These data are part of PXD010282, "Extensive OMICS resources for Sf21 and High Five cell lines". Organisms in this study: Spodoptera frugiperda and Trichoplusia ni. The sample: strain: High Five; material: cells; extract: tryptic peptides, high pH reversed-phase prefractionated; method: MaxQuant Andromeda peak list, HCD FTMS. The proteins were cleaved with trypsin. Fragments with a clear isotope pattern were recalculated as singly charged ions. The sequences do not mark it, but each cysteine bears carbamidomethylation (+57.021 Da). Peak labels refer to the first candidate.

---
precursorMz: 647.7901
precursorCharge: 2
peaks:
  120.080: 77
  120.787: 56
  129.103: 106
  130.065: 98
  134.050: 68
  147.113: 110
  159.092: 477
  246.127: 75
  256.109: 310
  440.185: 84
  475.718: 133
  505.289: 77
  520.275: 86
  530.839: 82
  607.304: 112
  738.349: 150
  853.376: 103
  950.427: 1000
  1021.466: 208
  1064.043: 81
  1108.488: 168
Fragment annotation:
| m/z | ion |
|---|---|
| 147.113 | y1 |
| 520.275 | y6 |
| 607.304 | y7 |
| 738.349 | y8 |
| 853.376 | y9 |
| 950.427 | y10 |
| 475.718 | y10(2+) |
| 1021.466 | y11 |
| 1108.488 | y12 |
| 129.103 | y1-H2O |
| 256.109 | b2-H2O |
| 246.127 | a2 |
| 159.092 | W immonium |
Best candidate: WSAPDMSSASGAK
Confidence: 0.99
Mods: none
Chemical formula: C54H83N15O20S
Matched intensity: 83%
Bond coverage: 8 of 12
Source protein: WD repeat and FYVE domain-containing protein 3 isoform X1 (LOC113497332, A0A7E5VWC8)
Taxon: Trichoplusia ni
Neutral mass: 1293.566 Da